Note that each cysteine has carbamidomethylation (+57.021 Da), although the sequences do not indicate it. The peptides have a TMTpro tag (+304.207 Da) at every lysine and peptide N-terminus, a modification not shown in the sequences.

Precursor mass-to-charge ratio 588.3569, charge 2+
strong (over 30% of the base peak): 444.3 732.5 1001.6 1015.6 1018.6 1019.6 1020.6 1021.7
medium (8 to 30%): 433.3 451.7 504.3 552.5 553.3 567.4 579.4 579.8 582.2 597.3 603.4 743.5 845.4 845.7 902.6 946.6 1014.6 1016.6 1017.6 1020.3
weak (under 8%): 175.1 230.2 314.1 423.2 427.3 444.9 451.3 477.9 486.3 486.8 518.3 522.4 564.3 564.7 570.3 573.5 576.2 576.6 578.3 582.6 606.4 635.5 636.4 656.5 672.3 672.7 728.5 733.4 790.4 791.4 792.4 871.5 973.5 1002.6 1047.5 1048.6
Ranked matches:
- QAVELGVR - 99%
Chemical formula: C45[13C]7H91N13[15N]2O15
Theoretical neutral mass: 1174.6995 Da
Precursor error: -0.2 ppm
From protein: NAD(P)-binding domain-containing protein (KY5_6352c, A0A291QHT2)
Position in protein: 98-105
Fragment assignments:
b(4) 732.5
y(4) 444.3
b(7) 1001.6
b(6) 902.6
precursor-H2O^2 579.4
y(7) 743.5
b(1) 433.3
b(3) 603.4
b(2) 504.3
b(5) 845.4
y(5) 573.5
y(4)-NH3 427.3
y(1) 175.1
b(2)-H2O 486.3
b(4)+i 733.4
b(7)+i 1002.6

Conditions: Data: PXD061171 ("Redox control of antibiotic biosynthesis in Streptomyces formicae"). The sample was sourced from Streptomyces formicae. Sample details: material: whole-cell biomass; medium: SFM agar; time: 5 days growth. Digestion protease: trypsin. Setup: Orbitrap Eclipse, CID. Fragment m/z values are accurate only to about 0.5.